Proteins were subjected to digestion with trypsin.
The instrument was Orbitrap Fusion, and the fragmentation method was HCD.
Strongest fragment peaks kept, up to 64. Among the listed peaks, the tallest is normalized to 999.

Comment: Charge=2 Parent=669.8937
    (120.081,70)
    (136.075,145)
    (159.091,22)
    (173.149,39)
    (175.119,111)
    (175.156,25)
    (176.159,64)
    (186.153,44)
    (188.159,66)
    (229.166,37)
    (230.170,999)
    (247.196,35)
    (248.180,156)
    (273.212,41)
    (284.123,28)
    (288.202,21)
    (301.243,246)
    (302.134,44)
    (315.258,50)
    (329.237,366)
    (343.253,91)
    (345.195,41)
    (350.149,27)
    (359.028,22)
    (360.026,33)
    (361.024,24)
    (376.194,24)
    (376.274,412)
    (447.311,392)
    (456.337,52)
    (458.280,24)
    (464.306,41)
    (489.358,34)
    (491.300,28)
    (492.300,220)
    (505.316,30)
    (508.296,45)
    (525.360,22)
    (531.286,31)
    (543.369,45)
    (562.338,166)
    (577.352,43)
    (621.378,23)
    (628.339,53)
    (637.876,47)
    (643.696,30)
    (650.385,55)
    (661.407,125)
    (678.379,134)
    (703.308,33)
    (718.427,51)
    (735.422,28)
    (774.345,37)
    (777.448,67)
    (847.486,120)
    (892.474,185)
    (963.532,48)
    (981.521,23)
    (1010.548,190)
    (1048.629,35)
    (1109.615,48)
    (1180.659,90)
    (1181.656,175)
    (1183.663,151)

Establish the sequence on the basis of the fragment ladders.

The precursor's neutral mass is 1337.773 Da, given m/z 669.8937 and charge 2+.

y series, C-terminal residue first, counted from water plus a proton (19.018):
y1 376.274: +357.256 = K(+229.16)
y2 447.311: +71.037 = A
y3 562.338: +115.027 = D
y4 661.407: +99.069 = V
y5 847.486: +186.079 = W
y6 1010.548: +163.062 = Y
Gap between the last y ion and the whole peptide (MH+): 328.23 = V with the terminal +229.16

Start at 1.007 (a proton) and follow the b series from the N-terminus:
b1 329.237: +328.230 = V with the terminal +229.16
b2 492.300: +163.063 = Y
b3 678.379: +186.079 = W
b4 777.448: +99.069 = V
b5 892.474: +115.026 = D
Mass difference, last b ion to MH+ minus H2O: 428.30 = possibly A + K(+229.16) (order not shown)

Match = [TMT6plex]-VYWVDAK[TMT6plex], mass (calc.) = 1337.775 Da.

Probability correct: 99%
What each peak is:
| m/z | ion |
|---|---|
| 230.170 | tag ion |
| 376.274 | y1 |
| 447.311 | y2 |
| 329.237 | b1 |
| 301.243 | a1 |
| 492.300 | b2 |
| 1010.548 | y6 |
| 892.474 | b5 |
| 562.338 | y3 |
| 136.075 | Y immonium |
| 678.379 | b3 |
| 661.407 | y4 |
| 847.486 | y5 |
| 777.448 | b4 |
| 650.385 | a3 |
| 464.306 | a2 |
| 350.149 | internal YW |
| 159.091 | W immonium |